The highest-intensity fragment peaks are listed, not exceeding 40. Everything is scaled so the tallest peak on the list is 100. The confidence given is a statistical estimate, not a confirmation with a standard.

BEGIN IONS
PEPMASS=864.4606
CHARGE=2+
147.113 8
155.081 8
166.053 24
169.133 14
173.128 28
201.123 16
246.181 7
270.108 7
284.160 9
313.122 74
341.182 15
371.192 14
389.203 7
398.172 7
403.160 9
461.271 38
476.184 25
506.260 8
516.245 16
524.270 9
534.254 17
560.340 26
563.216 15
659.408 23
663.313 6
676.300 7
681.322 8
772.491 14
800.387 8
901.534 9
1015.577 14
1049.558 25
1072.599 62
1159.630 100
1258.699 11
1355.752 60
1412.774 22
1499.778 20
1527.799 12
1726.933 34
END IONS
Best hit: SLDGPVSGNEIVVSQVK - high
PTMs: none
Elemental formula: C74H126N20O27
Monoisotopic mass: 1726.9101 Da
Mass error: -2.0 ppm
Backbone bonds with an ion: 14 of 16
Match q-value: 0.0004
Observed mass: 1726.907 Da
Residues whose order the peaks leave open: S1-L2, S14-Q15
Labelled peaks: 147.11 [y1], 155.08 [int GP], 173.13 [a2], 201.12 [b2], 246.18 [y2], 270.11 [int DGP], 284.16 [int PVS], 341.18 [int GPVS], 461.27 [y4], 560.34 [y5], 659.41 [y6], 772.49 [y7], 901.53 [y8], 1015.58 [y9], 1072.60 [y10], 1159.63 [y11], 1258.70 [y12], 1355.75 [y13], 1412.77 [y14], 1527.80 [y15]

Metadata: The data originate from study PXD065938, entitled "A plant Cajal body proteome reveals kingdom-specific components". The sample analysed here came from Nicotiana benthamiana. The sample: material: leaf nuclear fractions and isolated Cajal bodies; extract: fluorescence-activated sorted nuclei and particles, crosslink reversed; method: label-free, Orbitrap Exploris 480, top20 HCD; pooled peak list. Proteolytic enzyme: trypsin. Charge deconvolution was applied to those fragments whose charge was readable.